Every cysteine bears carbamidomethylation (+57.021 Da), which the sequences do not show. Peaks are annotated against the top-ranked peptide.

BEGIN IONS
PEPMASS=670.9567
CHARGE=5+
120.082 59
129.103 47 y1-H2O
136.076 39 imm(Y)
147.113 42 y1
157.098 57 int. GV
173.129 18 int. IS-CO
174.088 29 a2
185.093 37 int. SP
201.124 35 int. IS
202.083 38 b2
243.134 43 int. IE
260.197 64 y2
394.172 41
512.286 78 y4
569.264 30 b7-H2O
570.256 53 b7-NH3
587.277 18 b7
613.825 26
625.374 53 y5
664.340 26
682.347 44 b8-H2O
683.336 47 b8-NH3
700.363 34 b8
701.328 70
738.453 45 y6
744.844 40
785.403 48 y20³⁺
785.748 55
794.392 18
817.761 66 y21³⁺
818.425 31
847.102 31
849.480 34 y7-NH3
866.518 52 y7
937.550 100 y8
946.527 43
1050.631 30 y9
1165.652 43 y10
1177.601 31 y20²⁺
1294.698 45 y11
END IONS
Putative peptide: NSTAGVGLISPPPHHDIYSIEDLAQLIHDLK (confident, 99%)
Modifications: none; Calculated monoisotopic mass: 3349.7307 Da; Precursor mass error: +4.9 ppm; Share of listed intensity explained: 75%; Observed mass: 3349.747 Da

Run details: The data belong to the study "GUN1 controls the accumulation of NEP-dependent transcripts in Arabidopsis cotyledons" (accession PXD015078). Species sampled: Arabidopsis thaliana. For digestion, trypsin was used. The measurements were made on Q Exactive.